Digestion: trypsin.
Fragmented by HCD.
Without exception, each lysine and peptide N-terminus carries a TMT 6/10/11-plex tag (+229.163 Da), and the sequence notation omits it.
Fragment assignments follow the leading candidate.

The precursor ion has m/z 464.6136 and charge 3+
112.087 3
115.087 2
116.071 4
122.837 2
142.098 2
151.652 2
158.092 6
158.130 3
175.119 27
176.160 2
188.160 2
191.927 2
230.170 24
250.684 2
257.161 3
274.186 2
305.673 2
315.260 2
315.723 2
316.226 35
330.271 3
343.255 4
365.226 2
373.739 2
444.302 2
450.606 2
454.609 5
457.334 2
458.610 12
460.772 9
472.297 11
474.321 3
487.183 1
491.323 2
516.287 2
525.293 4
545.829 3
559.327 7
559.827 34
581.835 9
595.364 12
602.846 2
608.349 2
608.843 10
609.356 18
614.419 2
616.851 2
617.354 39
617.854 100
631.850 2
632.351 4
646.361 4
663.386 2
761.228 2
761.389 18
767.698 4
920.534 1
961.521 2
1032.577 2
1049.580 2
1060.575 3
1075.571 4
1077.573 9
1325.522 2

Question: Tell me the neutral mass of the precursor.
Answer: First m/z − 1.00728, then × 3: 1390.819 Da.

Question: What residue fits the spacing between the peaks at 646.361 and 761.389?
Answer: Gap: 115.028 | Match: aspartate (D) | Residue mass: 115.027

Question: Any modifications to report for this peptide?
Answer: None.

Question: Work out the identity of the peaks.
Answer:
ion	m/z
y1	175.119
y2	274.186
y3^2	316.226
y4^2	373.739
y6	920.534
y6^2	460.772
y7	1049.580
y7^2	525.293
b1	343.255
b2	472.297
b3	559.327
b4	646.361
b5	761.389
b6^2	559.827
b7^2	609.356
y1-17	158.092
y2-17	257.161
y3-17	614.419
y4-17^2	365.226
y7-18^2	516.287
a1	315.260
a2	444.302
precursor-18^3	458.610
int(KV)	457.334
imm(R-17)	112.087
intact tag	230.170

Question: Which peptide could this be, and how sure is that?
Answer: LESSDKVR
Confidence: 99%
Competing matches: none found

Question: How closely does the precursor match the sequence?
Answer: We calculate m/z 464.6135, so the error is +0.3 ppm.

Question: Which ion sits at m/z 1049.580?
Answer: m/z 1049.580 is due to y7, that is, the last 7 residues (ESSDKVR), charge 1+.

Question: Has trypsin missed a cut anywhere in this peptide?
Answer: 1: after K6.

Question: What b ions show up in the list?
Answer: b1, b2, b3, b4, b5, b6 and b7.